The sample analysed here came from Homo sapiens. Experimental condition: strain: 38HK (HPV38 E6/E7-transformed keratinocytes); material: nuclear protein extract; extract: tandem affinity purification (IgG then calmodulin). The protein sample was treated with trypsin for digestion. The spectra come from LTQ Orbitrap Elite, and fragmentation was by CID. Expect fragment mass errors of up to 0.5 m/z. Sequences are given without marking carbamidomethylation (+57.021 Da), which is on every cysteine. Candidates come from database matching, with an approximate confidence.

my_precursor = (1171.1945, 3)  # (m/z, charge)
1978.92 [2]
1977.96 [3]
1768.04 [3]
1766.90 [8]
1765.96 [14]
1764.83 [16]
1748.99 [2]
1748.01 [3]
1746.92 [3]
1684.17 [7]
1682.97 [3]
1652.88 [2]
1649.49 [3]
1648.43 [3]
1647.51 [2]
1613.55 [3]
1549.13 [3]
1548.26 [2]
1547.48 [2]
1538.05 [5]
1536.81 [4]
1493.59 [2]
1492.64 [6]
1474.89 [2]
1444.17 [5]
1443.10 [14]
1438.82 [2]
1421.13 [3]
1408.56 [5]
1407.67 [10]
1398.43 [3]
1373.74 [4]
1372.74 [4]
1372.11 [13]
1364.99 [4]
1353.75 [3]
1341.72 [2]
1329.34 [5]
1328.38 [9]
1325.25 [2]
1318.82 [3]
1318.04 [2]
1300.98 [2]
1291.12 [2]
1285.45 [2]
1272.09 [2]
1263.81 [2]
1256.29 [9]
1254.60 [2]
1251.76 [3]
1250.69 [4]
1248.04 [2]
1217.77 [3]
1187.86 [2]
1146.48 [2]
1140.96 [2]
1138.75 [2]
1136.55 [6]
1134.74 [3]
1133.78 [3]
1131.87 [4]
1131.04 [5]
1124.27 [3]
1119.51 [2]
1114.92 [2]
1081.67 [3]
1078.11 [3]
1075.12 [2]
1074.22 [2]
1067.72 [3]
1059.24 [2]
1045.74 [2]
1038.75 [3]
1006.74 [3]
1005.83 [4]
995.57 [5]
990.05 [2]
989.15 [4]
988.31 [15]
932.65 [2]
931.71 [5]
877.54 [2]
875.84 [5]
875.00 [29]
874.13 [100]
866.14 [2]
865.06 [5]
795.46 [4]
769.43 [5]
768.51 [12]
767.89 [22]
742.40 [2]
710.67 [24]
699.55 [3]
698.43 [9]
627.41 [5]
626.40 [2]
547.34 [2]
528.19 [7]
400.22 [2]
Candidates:
#1 [+43.0058]-AGVEEVAASGSHLNGDLDPDDREEGAASTAEEAAK (80%)
Labelled peaks: 547.34: y5, 877.54: y9, 767.89: y15++, 1746.92: y17 +PD, 874.13: y17++, 988.31: y19++ +LD, 1074.22: y21++ +GD, 1131.04: y22++ +N, 1256.29: y24++ +HL, 1328.38: y26++ +GS, 1443.10: y29++ +AAS, 1977.96: b20, 1353.75: b27++, 710.67: y14++ or y21-H2O+++, 1748.01: y17 iso1, 1978.92: b20 iso1